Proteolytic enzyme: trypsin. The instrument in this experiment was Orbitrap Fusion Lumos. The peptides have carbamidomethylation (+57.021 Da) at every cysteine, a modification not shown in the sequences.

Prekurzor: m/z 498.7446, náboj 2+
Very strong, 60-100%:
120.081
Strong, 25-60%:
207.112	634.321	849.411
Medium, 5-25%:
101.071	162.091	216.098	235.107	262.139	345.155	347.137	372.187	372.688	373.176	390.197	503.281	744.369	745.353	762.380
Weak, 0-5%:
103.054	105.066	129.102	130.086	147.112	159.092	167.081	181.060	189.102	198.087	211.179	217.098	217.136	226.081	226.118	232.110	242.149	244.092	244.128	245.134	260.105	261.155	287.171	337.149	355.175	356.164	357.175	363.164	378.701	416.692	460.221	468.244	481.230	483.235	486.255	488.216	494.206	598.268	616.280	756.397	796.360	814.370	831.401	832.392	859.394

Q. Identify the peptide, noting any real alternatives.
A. FSQMLQDK (0.90)

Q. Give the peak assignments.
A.
| m/z | ion |
|---|---|
| 120.081 | imm. F |
| 849.411 | y7 |
| 634.321 | y5 |
| 207.112 | a2 |
| 503.281 | y4 |
| 745.353 | y6-17 |
| 762.380 | y6 |
| 262.139 | y2 |
| 390.197 | y3 |
| 101.071 | imm. Q |
| 372.688 | y6-18(2+) |
| 372.187 | y3-18 |
| 235.107 | b2 |
| 216.098 | internal-SQ |
| 347.137 | internal-SQM |
| 345.155 | b3-18 |
| 744.369 | y6-18 |
| 129.102 | y1-18 |
| 147.112 | y1 |
| 363.164 | b3 |
| 831.401 | y7-18 |
| 357.175 | internal-LQD |
| 832.392 | y7-17 |
| 460.221 | internal-SQML |
| 244.092 | internal-QD |
| 242.149 | internal-LQ |
| 488.216 | internal-MLQD |
| 130.086 | y1-17 |
| 217.098 | b2-18 |
| 260.105 | internal-QM |
| 416.692 | y7-17(2+) |
| 244.128 | y2-18 |
| 232.110 | internal-QM-28 |
| 486.255 | y4-17 |
| 198.087 | internal-SQ-18 |
| 494.206 | b4 |

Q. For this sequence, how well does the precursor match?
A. The deviation from the calculated m/z of 498.7446 is 0.0 ppm.

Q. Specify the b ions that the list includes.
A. b2, b3 and b4.

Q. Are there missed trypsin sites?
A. Zero missed sites.